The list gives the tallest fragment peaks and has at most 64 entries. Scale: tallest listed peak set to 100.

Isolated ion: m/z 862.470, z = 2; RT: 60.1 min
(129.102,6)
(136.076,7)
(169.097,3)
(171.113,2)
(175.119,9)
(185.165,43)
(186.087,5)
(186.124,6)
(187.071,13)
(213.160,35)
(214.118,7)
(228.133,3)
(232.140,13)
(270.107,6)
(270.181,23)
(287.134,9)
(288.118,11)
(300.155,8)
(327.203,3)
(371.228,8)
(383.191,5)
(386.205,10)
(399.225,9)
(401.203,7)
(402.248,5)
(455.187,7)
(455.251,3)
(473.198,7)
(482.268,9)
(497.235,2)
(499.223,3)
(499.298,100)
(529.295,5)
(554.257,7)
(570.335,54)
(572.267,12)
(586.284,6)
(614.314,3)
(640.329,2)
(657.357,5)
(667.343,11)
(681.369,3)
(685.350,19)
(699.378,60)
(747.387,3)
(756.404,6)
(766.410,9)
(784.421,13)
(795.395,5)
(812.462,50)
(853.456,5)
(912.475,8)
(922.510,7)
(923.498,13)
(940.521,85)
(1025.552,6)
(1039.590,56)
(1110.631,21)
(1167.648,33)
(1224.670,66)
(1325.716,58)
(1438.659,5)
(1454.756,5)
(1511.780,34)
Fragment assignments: y1 at 175.119; y2 at 232.140; y4 at 402.248; y5 at 499.298; y6 at 570.335; y7 at 699.378; y8 at 812.462; y9 at 940.521; y10 at 1039.590; y11 at 1110.631; y12 at 1167.648; y13 at 1224.670; y14 at 1325.716; y15 at 1454.756; y16 at 1511.780; b2 at 213.160; b3 at 270.181; b4 at 399.225; b7 at 614.314; b8 at 685.350; b9 at 784.421; b10 at 912.475; y7-18 at 681.369; y9-18 at 922.510; y9-17 at 923.498; y16-18^2+ at 747.387; b8-18 at 667.343; b9-18 at 766.410; a2 at 185.165; a4 at 371.228; a8 at 657.357; int(AP) at 169.097; int(LG) at 171.113; int(GGA) at 186.087; int(GE) at 187.071; int(VQ) at 228.133; int(GET-18) at 270.107; int(TGGA) at 287.134; int(GET) at 288.118; int(LGE) at 300.155; int(LGET) at 401.203
Proposed peptides: {"VLGETGGAVQIEAPGLGR": "very strong, 99%"}
Modifications: none
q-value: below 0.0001
Neutral mass: 1722.925 Da
Residues the ladder does not order: V1-L2, G15-L16

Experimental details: Sample species: Paracoccus denitrificans SD1. Sample details: material: cells. Protein digestion was performed with trypsin. Spectra were recorded on Orbitrap Exploris 480 using HCD fragmentation.